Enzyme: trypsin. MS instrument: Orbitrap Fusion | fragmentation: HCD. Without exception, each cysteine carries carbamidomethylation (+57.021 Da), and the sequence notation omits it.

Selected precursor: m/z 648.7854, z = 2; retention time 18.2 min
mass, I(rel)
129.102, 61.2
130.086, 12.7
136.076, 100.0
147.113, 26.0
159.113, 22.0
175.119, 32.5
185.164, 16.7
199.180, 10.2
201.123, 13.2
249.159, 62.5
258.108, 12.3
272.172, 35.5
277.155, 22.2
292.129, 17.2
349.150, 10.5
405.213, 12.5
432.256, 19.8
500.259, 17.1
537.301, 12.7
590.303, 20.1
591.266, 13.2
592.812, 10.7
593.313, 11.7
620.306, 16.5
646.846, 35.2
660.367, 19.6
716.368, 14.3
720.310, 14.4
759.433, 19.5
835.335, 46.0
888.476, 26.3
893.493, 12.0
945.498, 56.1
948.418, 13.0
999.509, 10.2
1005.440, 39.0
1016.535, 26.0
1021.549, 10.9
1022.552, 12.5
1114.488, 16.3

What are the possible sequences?
AGYGLDECNAAR - confident, 99%

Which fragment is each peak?
immonium Y = 136.076, y7 = 835.335, y9 = 1005.440, y1 = 175.119, b3 = 292.129, y6 = 720.310, y5 = 591.266, y8 = 948.418, b4 = 349.150

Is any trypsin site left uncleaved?
No.